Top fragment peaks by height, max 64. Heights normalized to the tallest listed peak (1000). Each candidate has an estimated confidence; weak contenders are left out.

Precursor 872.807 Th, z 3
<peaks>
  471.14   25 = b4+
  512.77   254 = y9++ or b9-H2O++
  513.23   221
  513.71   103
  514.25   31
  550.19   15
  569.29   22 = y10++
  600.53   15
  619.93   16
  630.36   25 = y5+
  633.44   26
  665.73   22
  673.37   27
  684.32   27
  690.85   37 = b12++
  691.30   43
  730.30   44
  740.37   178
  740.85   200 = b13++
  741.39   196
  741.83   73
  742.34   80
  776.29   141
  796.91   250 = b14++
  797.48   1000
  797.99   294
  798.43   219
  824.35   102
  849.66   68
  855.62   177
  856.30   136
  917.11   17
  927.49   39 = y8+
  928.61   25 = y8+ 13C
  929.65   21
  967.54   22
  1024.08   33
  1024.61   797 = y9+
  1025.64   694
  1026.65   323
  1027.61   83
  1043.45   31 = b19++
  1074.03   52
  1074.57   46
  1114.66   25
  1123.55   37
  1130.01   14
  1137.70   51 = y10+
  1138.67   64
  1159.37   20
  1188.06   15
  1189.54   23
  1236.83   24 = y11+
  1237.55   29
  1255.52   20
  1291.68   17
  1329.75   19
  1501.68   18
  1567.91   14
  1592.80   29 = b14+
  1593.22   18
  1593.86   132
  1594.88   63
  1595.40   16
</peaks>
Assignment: LELDPNCKEPLQVLPPTVVDQIR (highly likely)
Modified residues: none | Calculated monoisotopic mass: 2615.3993 Da | Intensity explained: 26% | Cleavages seen: 7 of 22 | Measured neutral mass: 2615.399 Da

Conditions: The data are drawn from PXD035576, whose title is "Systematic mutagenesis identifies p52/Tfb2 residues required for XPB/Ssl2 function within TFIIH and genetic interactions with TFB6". In terms of species, the sample is from Saccharomyces cerevisiae. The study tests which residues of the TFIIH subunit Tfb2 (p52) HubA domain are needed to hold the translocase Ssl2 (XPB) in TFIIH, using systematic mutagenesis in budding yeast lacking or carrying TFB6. Conditions of this sample: material: Rad3-protein A immunoprecipitate (TFIIH) from whole-cell extract; medium: CSM minus leucine; extract: IgG pull-down, TEV elution, trypsin digest. The peptides come from proteins digested with trypsin. For these measurements the instrument was Orbitrap Eclipse. Fragment tolerance: 0.5 m/z.